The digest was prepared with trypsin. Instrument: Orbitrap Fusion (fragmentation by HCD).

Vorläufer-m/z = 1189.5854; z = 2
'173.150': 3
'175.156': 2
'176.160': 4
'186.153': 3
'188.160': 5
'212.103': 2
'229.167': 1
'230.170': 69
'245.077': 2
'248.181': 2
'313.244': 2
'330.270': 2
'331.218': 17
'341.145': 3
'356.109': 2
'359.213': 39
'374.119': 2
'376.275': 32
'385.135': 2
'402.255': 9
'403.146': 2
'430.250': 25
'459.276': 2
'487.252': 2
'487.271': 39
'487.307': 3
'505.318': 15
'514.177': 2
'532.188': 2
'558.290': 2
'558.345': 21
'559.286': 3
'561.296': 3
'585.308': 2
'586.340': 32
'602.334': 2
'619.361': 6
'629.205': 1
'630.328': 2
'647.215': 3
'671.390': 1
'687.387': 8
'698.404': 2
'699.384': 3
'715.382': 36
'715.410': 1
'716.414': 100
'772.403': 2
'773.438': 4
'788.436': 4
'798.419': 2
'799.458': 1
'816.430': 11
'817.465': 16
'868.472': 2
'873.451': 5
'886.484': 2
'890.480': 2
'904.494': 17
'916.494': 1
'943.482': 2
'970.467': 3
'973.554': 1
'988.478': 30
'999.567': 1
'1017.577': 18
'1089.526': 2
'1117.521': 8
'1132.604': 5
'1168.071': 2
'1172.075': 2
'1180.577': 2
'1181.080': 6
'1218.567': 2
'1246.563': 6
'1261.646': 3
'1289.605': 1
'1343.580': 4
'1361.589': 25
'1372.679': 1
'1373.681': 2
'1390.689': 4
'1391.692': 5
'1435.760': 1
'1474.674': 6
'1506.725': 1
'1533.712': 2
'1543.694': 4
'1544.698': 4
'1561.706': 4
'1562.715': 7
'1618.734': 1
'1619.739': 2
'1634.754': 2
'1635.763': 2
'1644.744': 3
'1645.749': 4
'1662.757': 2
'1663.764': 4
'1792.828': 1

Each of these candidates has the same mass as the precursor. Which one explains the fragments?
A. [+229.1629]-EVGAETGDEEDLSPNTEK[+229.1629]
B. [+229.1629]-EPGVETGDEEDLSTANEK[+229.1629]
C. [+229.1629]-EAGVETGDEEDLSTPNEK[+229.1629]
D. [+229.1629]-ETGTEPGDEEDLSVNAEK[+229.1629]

C fits best. Matches (b and y ions) = 22 for A, 4 for B, 25 for C and 3 for D.

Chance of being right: 99%
Interpreted peaks:
internal PN 212.103
cleaved tag 230.170
internal DE 245.077
a1 331.218
internal PNE 341.145
internal DEE-H2O 356.109
b1 359.213
internal DEE 374.119
y1 376.275
a2 402.255
internal ETGD 403.146
b2 430.250
a3 459.276
b3 487.271
y2-H2O 487.307
y2 505.318
a4 558.345
b4 586.340
y3-NH3 602.334
y3 619.361
a5 687.387
y4-H2O 698.404
y4-NH3 699.384
b5 715.382
y4 716.414
a6 788.436
b6-H2O 798.419
y5-H2O 799.458
b6 816.430
y5 817.465
b7 873.451
y6-H2O 886.484
y6 904.494
b8-H2O 970.467
b8 988.478
y7-H2O 999.567
y7 1017.577
a9 1089.526
b9 1117.521
y8 1132.604
parent-H2O^2+ 1180.577
parent-NH3^2+ 1181.080
a10 1218.567
b10 1246.563
y9 1261.646
b11-H2O 1343.580
b11 1361.589
y10-H2O 1372.679
y10-H2O isotope 1373.681
y10 1390.689
y10 isotope 1391.692
b12 1474.674
a13 1533.712
b13-H2O 1543.694
b13-H2O isotope 1544.698
b13 1561.706
b13 isotope 1562.715
a14 1634.754
a14 isotope 1635.763
b14-H2O 1644.744
b14-H2O isotope 1645.749
b14 1662.757
b14 isotope 1663.764
y14 1792.828